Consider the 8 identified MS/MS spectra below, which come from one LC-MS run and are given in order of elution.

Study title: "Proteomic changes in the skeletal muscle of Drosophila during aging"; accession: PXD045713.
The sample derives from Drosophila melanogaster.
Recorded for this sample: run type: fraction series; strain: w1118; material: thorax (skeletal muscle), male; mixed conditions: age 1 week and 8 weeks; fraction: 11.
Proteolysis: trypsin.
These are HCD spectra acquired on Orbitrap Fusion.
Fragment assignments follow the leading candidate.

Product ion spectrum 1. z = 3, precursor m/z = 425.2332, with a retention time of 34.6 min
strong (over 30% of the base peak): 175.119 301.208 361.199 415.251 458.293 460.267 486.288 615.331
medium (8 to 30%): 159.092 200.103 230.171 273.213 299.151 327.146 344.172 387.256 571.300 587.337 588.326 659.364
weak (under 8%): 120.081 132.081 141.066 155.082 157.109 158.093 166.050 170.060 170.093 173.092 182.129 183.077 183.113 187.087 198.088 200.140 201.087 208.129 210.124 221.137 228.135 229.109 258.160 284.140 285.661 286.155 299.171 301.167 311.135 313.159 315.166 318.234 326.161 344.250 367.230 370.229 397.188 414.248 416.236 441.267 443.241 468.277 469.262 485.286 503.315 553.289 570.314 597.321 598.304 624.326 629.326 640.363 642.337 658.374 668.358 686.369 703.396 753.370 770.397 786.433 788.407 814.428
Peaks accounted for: 175.119 [y1+ +R], 361.199 [y2+ +W], 460.267 [y3+ +V], 588.326 [y4+ +Q], 659.364 [y5+ +A], 788.407 [y6+ +E], 301.208 [b1+ +[TMT6plex]-A], 415.251 [b2+ +N], 486.288 [b3+ +A], 615.331 [b4+ +E], 686.369 [b5+ +A], 814.428 [b6+ +Q], 157.109 [y1-H2O+], 158.093 [y1-NH3+], 344.172 [y2-NH3+], 443.241 [y3-NH3+], 570.314 [y4-H2O+], 571.300 [y4-NH3+], 286.155 [y4-NH3++], 642.337 [y5-NH3+], 770.397 [y6-H2O+], 468.277 [b3-H2O+], 469.262 [b3-NH3+], 597.321 [b4-H2O+], 598.304 [b4-NH3+], 668.358 [b5-H2O+], 273.213 [a1+], 387.256 [a2+], 458.293 [a3+], 587.337 [a4+], 658.374 [a5+], 786.433 [a6+], 173.092 [internal AE-CO], 183.077 [internal AE-H2O], 200.103 [internal AQ], 200.140 [internal QV-CO], 201.087 [internal AE], 228.135 [internal QV], 299.171 [internal AQV], 159.092 [imm(W)], 230.171 [intact tag]
Putative IDs:
1) [TMT6plex]-ANAEAQVWR (prob. 0.99)
Calculated monoisotopic mass: 1272.6778 Da; Precursor neutral mass: 1272.678 Da

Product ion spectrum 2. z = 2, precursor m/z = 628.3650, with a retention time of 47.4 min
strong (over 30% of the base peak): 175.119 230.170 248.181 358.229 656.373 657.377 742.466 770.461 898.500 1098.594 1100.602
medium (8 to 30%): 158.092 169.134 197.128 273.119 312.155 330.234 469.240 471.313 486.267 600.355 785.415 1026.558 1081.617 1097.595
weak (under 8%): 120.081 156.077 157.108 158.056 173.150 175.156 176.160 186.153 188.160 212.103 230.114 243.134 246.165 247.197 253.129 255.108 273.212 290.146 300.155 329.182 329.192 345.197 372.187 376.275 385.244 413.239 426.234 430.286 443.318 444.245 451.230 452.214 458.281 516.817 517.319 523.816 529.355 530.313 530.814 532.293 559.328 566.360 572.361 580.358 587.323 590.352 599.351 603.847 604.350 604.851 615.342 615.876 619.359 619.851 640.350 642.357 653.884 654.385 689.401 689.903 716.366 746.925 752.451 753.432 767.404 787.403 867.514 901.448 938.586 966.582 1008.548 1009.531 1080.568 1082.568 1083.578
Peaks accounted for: 175.119 [y1+ +R], 290.146 [y2+ +D], 486.267 [y4+ +PV], 599.351 [y5+ +L], 656.373 [y6+ +G], 785.415 [y7+ +E], 898.500 [y8+ +L], 358.229 [b1+ +[TMT6plex]-Q], 471.313 [b2+ +L], 600.355 [b3+ +E], 657.377 [b4+ +G], 770.461 [b5+ +L], 867.514 [b6+ +P], 966.582 [b7+ +V], 1081.617 [b8+ +D], 157.108 [y1-H2O+], 158.092 [y1-NH3+], 273.119 [y2-NH3+], 372.187 [y3-NH3+], 469.240 [y4-NH3+], 767.404 [y7-H2O+], 640.350 [b4-NH3+], 752.451 [b5-H2O+], 753.432 [b5-NH3+], 330.234 [a1+], 443.318 [a2+], 572.361 [a3+], 742.466 [a5+], 938.586 [a7+], 619.359 [prec-H2O++], 619.851 [prec-NH3++], 169.134 [internal PV-CO], 197.128 [internal PV], 243.134 [internal LE], 300.155 [internal LEG], 312.155 [internal PVD], 413.239 [internal LEGL], 230.170 [intact tag]
Putative IDs:
1) [TMT6plex]-QLEGLPVDR (prob. 0.99)
Calculated monoisotopic mass: 1254.7135 Da; Precursor neutral mass: 1254.715 Da

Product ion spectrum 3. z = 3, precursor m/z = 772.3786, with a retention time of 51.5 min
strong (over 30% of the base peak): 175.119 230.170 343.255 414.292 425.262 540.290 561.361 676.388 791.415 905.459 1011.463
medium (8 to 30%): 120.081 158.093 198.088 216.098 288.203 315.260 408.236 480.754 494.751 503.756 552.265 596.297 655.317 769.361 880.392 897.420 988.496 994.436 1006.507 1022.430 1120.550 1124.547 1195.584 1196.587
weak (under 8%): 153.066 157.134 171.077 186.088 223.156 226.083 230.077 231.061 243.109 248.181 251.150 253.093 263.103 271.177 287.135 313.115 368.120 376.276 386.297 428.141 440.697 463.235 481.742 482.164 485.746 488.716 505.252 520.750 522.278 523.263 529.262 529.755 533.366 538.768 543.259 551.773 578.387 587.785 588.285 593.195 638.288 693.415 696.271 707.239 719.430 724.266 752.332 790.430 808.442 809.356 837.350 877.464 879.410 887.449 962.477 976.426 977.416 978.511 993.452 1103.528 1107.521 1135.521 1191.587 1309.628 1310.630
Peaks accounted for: 175.119 [y1+ +R], 288.203 [y2+ +I], 425.262 [y3+ +H], 540.290 [y4+ +D], 655.317 [y5+ +D], 769.361 [y6+ +N], 897.420 [y7+ +Q], 1011.463 [y8+ +N], 1124.547 [y9+ +L], 1195.584 [y10+ +A], 1309.628 [y11+ +N], 343.255 [b1+ +[TMT6plex]-I], 414.292 [b2+ +A], 561.361 [b3+ +F], 676.388 [b4+ +D], 791.415 [b5+ +D], 905.459 [b6+ +N], 1006.507 [b7+ +T], 1120.550 [b8+ +N], 1191.587 [b9+ +A], 158.093 [y1-NH3+], 271.177 [y2-NH3+], 408.236 [y3-NH3+], 522.278 [y4-H2O+], 523.263 [y4-NH3+], 638.288 [y5-NH3+], 752.332 [y6-NH3+], 879.410 [y7-H2O+], 880.392 [y7-NH3+], 440.697 [y7-NH3++], 993.452 [y8-H2O+], 994.436 [y8-NH3+], 1107.521 [y9-NH3+], 887.449 [b6-H2O+], 988.496 [b7-H2O+], 1103.528 [b8-NH3+], 315.260 [a1+], 386.297 [a2+], 533.366 [a3+], 877.464 [a6+], 978.511 [a7+], 186.088 [internal NA], 198.088 [internal NT-H2O], 216.098 [internal NT], 223.156 [internal HI-CO], 230.077 [internal DN], 231.061 [internal DD], 243.109 [internal NQ], 251.150 [internal HI], 253.093 [internal DH], 263.103 [internal FD], 287.135 [internal TNA], 368.120 [internal DDH], 482.164 [internal NDDH], 120.081 [imm(F)], 230.170 [intact tag], 1196.587 [y10+ iso1], 1310.630 [y11+ iso1]
Putative IDs:
1) [TMT6plex]-IAFDDNTNALNQNDDHIR (prob. 0.99)
Calculated monoisotopic mass: 2314.1141 Da; Precursor neutral mass: 2314.114 Da

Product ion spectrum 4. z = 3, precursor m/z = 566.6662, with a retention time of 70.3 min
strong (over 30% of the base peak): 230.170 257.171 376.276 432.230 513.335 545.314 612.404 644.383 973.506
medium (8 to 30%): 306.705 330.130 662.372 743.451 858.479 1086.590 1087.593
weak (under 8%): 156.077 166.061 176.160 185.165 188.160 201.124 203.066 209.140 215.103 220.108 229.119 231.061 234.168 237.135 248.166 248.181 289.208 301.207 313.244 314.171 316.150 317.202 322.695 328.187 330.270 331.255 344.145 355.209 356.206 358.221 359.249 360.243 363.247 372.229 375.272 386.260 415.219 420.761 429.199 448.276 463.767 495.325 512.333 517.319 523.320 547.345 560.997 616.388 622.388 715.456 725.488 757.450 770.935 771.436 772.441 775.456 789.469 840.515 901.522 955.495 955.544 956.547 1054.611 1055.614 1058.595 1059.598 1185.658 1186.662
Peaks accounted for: 376.276 [y1+ +K[TMT6plex]], 513.335 [y2+ +H], 257.171 [y2++], 612.404 [y3+ +V], 306.705 [y3++], 725.488 [y4+ +I], 363.247 [y4++], 840.515 [y5+ +D], 420.761 [y5++], 955.544 [y6+ +D], 1054.611 [y7+ +V], 317.202 [b1+ +[TMT6plex]-S], 432.230 [b2+ +D], 545.314 [b3+ +L], 644.383 [b4+ +V], 743.451 [b5+ +V], 858.479 [b6+ +D], 973.506 [b7+ +D], 1086.590 [b8+ +I], 1185.658 [b9+ +V], 359.249 [y1-NH3+], 495.325 [y2-H2O+], 955.495 [b7-H2O+], 289.208 [a1+], 517.319 [a3+], 616.388 [a4+], 715.456 [a5+], 1058.595 [a8+], 201.124 [internal DL-CO], 203.066 [internal DD-CO], 209.140 [internal VH-CO], 215.103 [internal VD], 229.119 [internal DL], 231.061 [internal DD], 237.135 [internal VH], 314.171 [internal VVD], 328.187 [internal DLV], 330.130 [internal VDD], 344.145 [internal DDI], 429.199 [internal VVDD], 230.170 [intact tag], 956.547 [y6+ iso1], 1055.614 [y7+ iso1], 1059.598 [a8+ iso1], 1087.593 [b8+ iso1]
Putative IDs:
1) [TMT6plex]-SDLVVDDIVHK[TMT6plex] (prob. 0.99)
Calculated monoisotopic mass: 1696.9765 Da; Precursor neutral mass: 1696.977 Da

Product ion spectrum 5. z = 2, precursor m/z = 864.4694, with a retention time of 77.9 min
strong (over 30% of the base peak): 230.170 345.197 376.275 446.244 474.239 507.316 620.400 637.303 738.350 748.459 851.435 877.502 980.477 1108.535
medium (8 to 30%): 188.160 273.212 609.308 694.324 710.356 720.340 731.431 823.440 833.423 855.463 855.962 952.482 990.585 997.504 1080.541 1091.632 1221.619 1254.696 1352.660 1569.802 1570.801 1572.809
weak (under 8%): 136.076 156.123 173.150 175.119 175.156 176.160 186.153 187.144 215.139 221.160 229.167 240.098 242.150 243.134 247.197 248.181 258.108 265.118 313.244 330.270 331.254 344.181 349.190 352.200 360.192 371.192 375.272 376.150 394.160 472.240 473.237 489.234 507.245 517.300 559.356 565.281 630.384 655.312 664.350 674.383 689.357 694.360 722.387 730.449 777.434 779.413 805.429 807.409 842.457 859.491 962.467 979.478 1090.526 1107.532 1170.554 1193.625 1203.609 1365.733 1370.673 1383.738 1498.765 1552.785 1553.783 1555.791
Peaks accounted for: 376.275 [y1+ +K[TMT6plex]], 507.316 [y2+ +M], 620.400 [y3+ +I], 748.459 [y4+ +Q], 877.502 [y5+ +E], 990.585 [y6+ +L], 1091.632 [y7+ +T], 1254.696 [y8+ +Y], 1383.738 [y9+ +E], 345.197 [b1+ +[TMT6plex]-D], 474.239 [b2+ +E], 637.303 [b3+ +Y], 738.350 [b4+ +T], 851.435 [b5+ +L], 980.477 [b6+ +E], 1108.535 [b7+ +Q], 1221.619 [b8+ +I], 1352.660 [b9+ +M], 730.449 [y4-H2O+], 731.431 [y4-NH3+], 859.491 [y5-H2O+], 1365.733 [y9-H2O+], 720.340 [b4-H2O+], 833.423 [b5-H2O+], 962.467 [b6-H2O+], 1090.526 [b7-H2O+], 1203.609 [b8-H2O+], 446.244 [a2+], 609.308 [a3+], 710.356 [a4+], 823.440 [a5+], 952.482 [a6+], 1080.541 [a7+], 1193.625 [a8+], 855.463 [prec-H2O++], 855.962 [prec-NH3++], 187.144 [internal TL-CO], 215.139 [internal TL], 240.098 [internal EQ-H2O], 242.150 [internal QI], 243.134 [internal LE], 258.108 [internal EQ], 265.118 [internal YT], 344.181 [internal TLE], 371.192 [internal LEQ], 376.150 [internal EYT-H2O], 394.160 [internal EYT], 472.240 [internal TLEQ], 507.245 [internal EYTL], 136.076 [imm(Y)], 230.170 [intact tag]
Putative IDs:
1) [TMT6plex]-DEYTLEQIMK[TMT6plex] (prob. 0.99)
Calculated monoisotopic mass: 1726.9217 Da; Precursor neutral mass: 1726.924 Da

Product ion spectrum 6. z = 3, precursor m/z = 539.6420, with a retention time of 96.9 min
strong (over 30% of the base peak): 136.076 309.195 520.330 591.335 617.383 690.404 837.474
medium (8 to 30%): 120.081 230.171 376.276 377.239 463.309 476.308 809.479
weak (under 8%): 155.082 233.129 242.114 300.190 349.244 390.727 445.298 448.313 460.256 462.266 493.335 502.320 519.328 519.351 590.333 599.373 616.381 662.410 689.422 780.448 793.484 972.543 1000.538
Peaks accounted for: 376.276 [y1+ +K[TMT6plex]], 463.309 [y2+ +S], 520.330 [y3+ +G], 617.383 [y4+ +P], 309.195 [y4++], 780.448 [y5+ +Y], 390.727 [y5++], 377.239 [b1+ +[TMT6plex]-F], 476.308 [b2+ +V], 591.335 [b3+ +D], 690.404 [b4+ +V], 837.474 [b5+ +F], 1000.538 [b6+ +Y], 445.298 [y2-H2O+], 502.320 [y3-H2O+], 599.373 [y4-H2O+], 300.190 [y4-H2O++], 349.244 [a1+], 448.313 [a2+], 662.410 [a4+], 809.479 [a5+], 972.543 [a6+], 155.082 [internal PG], 242.114 [internal PGS], 120.081 [imm(F)], 136.076 [imm(Y)], 230.171 [intact tag]
Putative IDs:
1) [TMT6plex]-FVDVFYPGSK[TMT6plex] (prob. 0.99)
Calculated monoisotopic mass: 1615.9016 Da; Precursor neutral mass: 1615.904 Da

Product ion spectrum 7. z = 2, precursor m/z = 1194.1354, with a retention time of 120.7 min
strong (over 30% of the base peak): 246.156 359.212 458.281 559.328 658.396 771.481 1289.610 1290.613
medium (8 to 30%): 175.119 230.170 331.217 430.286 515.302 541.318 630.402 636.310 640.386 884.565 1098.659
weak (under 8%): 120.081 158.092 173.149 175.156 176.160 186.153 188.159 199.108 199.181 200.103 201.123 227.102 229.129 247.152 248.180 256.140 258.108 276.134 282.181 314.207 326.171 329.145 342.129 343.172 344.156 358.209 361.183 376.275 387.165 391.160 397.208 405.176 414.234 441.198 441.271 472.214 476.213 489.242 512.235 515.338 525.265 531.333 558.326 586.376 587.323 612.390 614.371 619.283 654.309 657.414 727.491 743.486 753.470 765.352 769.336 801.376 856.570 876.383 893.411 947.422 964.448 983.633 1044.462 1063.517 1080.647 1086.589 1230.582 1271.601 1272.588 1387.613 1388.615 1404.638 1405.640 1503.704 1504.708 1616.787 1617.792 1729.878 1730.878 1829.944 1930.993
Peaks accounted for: 175.119 [y1+ +R], 246.156 [y2+ +A], 361.183 [y3+ +D], 489.242 [y4+ +Q], 636.310 [y5+ +F], 765.352 [y6+ +E], 893.411 [y7+ +Q], 964.448 [y8+ +A], 1063.517 [y9+ +V], 1289.610 [y11+ +PE], 1404.638 [y12+ +D], 1503.704 [y13+ +V], 1616.787 [y14+ +L], 1729.878 [y15+ +L], 359.212 [b1+ +[TMT6plex]-E], 458.281 [b2+ +V], 559.328 [b3+ +T], 658.396 [b4+ +V], 771.481 [b5+ +L], 884.565 [b6+ +L], 983.633 [b7+ +V], 1098.659 [b8+ +D], 158.092 [y1-NH3+], 229.129 [y2-NH3+], 343.172 [y3-H2O+], 344.156 [y3-NH3+], 472.214 [y4-NH3+], 619.283 [y5-NH3+], 876.383 [y7-NH3+], 947.422 [y8-NH3+], 1271.601 [y11-H2O+], 1272.588 [y11-NH3+], 1387.613 [y12-NH3+], 541.318 [b3-H2O+], 640.386 [b4-H2O+], 753.470 [b5-H2O+], 1080.647 [b8-H2O+], 331.217 [a1+], 430.286 [a2+], 531.333 [a3+], 630.402 [a4+], 743.486 [a5+], 856.570 [a6+], 199.108 [internal PE-CO], 200.103 [internal AQ], 201.123 [internal VT], 227.102 [internal PE], 258.108 [internal QE], 276.134 [internal FQ], 314.207 [internal TVL], 326.171 [internal PEV], 329.145 [internal AQE], 342.129 [internal DPE], 387.165 [internal QEF-H2O], 391.160 [internal FQD], 397.208 [internal PEVA], 405.176 [internal QEF], 441.198 [internal VDPE], 441.271 [internal LLVD], 476.213 [internal AQEF], 525.265 [internal PEVAQ], 654.309 [internal PEVAQE], 120.081 [imm(F)], 230.170 [intact tag], 1290.613 [y11+ iso1], 1388.615 [y12-NH3+ iso1], 1405.640 [y12+ iso1], 1504.708 [y13+ iso1], 1617.792 [y14+ iso1], 1730.878 [y15+ iso1]
Putative IDs:
1) [TMT6plex]-EVTVLLVDPEVAQEFQDAR (prob. 0.99)
Calculated monoisotopic mass: 2386.2583 Da; Precursor neutral mass: 2386.256 Da

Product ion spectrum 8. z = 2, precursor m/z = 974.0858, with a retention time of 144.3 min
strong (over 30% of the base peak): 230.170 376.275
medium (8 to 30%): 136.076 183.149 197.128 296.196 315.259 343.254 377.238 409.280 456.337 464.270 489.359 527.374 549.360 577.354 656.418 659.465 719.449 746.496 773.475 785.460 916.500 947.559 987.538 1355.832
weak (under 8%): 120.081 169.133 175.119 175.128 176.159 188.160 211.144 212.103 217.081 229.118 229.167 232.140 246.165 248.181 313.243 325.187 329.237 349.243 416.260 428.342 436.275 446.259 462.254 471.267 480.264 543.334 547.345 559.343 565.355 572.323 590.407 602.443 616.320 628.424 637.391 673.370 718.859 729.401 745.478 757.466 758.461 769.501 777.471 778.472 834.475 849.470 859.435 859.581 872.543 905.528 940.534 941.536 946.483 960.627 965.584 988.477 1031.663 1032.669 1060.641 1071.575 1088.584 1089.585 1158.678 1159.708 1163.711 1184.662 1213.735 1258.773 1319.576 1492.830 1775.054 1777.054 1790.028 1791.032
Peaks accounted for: 376.275 [y1+ +K[TMT6plex]], 489.359 [y2+ +L], 602.443 [y3+ +L], 659.465 [y4+ +G], 746.496 [y5+ +S], 859.581 [y6+ +L], 960.627 [y7+ +T], 1031.663 [y8+ +A], 343.254 [b1+ +[TMT6plex]-L], 456.337 [b2+ +L], 527.374 [b3+ +A], 656.418 [b4+ +E], 785.460 [b5+ +E], 916.500 [b6+ +M], 987.538 [b7+ +A], 1088.584 [b8+ +T], 315.259 [a1+], 428.342 [a2+], 628.424 [a4+], 757.466 [a5+], 230.170 [intact tag], 1032.669 [y8+ iso1], 1089.585 [b8+ iso1]
Putative IDs:
1) [TMT6plex]-LLAEEMATLSGLLK[TMT6plex] (prob. 0.99)
Calculated monoisotopic mass: 1946.1528 Da; Precursor neutral mass: 1946.157 Da